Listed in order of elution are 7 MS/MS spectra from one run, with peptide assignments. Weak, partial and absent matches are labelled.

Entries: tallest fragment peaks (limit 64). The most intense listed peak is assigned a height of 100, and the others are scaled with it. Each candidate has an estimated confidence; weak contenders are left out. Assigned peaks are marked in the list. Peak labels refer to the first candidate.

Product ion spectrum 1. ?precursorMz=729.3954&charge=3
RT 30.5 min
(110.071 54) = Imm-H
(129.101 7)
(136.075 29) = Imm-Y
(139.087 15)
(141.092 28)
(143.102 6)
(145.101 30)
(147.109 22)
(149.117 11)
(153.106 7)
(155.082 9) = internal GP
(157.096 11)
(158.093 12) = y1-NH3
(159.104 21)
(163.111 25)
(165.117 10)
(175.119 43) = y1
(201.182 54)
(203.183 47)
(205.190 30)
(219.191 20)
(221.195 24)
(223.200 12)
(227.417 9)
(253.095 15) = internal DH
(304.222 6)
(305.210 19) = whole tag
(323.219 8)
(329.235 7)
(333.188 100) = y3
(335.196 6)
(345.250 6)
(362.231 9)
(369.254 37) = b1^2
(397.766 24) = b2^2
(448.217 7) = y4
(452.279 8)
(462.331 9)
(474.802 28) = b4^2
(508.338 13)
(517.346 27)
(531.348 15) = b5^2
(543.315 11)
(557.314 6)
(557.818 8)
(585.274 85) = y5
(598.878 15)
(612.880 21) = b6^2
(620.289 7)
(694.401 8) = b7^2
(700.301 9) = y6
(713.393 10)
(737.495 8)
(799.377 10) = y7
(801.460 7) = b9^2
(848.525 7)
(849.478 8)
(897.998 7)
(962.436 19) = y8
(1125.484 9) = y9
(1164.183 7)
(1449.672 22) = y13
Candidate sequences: {"(+304.21)-K(+304.21)GPGLYYVDHN(+0.98)GTR": 0.99}

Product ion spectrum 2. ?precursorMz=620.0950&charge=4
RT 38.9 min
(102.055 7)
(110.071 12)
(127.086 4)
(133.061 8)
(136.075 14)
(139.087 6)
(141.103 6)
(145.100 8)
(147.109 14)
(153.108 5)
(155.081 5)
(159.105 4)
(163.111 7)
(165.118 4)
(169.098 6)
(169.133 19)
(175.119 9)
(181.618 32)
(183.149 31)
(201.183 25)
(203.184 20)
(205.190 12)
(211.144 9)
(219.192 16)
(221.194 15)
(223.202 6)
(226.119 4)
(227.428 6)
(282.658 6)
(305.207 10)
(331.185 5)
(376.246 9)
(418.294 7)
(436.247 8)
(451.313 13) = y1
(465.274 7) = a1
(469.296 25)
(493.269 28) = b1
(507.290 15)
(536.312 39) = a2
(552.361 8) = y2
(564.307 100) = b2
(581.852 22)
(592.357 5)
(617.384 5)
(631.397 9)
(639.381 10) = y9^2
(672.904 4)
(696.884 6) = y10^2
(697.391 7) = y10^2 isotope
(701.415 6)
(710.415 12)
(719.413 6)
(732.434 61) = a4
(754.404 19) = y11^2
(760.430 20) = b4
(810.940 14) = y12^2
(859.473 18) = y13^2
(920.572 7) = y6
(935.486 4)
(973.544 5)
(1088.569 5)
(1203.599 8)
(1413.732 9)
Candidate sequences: {"(+304.21)-M(+57.02)APVPLDDSNRPASLTK(+304.21)": 0.75}

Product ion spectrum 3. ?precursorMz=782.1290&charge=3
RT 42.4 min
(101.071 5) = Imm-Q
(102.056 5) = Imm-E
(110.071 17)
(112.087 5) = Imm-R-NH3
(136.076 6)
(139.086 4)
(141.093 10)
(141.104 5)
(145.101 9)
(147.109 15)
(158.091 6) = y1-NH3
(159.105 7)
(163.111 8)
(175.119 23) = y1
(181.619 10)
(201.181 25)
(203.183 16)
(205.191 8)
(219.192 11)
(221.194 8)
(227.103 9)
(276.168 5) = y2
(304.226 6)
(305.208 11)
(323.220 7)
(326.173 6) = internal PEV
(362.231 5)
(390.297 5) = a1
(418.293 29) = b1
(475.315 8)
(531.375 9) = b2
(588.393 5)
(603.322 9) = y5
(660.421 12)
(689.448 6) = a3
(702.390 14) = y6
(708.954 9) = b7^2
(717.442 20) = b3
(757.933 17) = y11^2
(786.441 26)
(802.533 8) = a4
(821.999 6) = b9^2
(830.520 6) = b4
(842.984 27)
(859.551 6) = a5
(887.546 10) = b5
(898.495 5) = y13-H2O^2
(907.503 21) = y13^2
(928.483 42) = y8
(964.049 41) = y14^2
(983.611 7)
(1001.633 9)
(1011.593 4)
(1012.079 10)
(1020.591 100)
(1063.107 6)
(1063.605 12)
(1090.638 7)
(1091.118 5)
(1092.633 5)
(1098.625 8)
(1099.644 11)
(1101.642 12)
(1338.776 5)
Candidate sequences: {"(+304.21)-LLE(+57.02)LGPK(+304.21)PEVAQQTR": 0.40}

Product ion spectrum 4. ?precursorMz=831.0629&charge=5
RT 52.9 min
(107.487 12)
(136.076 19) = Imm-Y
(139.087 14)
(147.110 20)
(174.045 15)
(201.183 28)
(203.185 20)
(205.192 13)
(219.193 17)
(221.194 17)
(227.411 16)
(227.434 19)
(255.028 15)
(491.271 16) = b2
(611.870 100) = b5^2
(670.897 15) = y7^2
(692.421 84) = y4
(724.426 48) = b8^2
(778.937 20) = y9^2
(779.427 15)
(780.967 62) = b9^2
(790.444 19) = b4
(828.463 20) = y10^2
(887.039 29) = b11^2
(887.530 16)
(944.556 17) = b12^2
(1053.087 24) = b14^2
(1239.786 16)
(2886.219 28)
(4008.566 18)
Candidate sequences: {"(+304.21)-GEWIK(+304.21)PGAIVIDC(+57.02)GINYVTDDTK(+304.21)PSGK(+304.21) with an M+1 precursor": 0.85, "(+304.21)-GEWIK(+304.21)PGAIVIDC(+57.02)GIN(+0.98)YVTDDTK(+304.21)PSGK(+304.21)": 0.05}
Deamidation and a 13C precursor both add about 1 Da.

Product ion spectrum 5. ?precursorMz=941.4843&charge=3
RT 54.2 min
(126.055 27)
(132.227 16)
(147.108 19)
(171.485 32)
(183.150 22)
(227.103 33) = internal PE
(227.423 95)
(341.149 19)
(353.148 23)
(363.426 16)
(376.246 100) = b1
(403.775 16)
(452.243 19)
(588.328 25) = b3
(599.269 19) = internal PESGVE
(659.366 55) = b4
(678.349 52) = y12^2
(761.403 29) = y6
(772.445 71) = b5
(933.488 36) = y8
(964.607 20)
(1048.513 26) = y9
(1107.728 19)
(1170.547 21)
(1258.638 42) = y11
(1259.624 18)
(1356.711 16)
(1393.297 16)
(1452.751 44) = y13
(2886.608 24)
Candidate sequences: {"(+304.21)-APDAIPESGVEPPPLDTAWVEATR": 0.90}

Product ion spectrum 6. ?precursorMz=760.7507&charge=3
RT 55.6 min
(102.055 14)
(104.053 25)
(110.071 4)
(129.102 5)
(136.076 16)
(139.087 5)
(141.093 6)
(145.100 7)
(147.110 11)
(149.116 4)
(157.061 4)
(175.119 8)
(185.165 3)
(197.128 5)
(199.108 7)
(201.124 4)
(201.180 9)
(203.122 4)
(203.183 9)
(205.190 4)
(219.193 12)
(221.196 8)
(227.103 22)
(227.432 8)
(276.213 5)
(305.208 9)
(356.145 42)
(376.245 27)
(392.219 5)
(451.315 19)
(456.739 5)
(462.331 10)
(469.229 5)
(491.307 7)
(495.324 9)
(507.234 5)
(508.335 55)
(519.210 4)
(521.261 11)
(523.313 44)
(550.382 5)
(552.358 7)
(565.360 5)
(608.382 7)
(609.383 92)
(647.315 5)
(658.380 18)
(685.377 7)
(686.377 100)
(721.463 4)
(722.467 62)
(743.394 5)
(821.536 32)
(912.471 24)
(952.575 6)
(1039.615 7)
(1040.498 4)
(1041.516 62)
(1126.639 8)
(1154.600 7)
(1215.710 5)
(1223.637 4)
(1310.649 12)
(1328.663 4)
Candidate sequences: unidentified

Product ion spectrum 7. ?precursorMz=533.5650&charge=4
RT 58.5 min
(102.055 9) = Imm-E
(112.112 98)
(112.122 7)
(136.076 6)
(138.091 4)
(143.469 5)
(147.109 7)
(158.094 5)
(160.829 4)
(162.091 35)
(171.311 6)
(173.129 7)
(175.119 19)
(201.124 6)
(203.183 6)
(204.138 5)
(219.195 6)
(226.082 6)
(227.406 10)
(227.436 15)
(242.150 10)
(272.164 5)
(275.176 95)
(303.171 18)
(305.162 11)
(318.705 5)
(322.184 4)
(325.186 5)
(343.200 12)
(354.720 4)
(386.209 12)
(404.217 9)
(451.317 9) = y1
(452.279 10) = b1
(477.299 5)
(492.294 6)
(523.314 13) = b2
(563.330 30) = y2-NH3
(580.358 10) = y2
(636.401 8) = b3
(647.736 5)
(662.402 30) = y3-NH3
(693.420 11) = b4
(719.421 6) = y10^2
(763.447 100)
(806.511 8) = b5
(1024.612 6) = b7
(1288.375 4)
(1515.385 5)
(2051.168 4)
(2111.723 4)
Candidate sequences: {"(+304.21)-FALGIFAINEAVEK(+304.21) with an M+1 precursor": 0.98}

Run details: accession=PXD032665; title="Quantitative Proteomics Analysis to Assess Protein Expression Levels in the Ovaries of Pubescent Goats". organism=Capra hircus. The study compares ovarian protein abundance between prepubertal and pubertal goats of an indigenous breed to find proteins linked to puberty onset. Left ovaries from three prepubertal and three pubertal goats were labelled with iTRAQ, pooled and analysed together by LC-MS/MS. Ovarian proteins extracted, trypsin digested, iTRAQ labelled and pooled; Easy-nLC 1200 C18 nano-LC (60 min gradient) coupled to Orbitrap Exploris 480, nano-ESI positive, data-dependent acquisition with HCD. Sample details: strain: Anhui white goat; material: ovary; itraq mix: prepubertal and pubertal ovaries. For digestion, trypsin was used.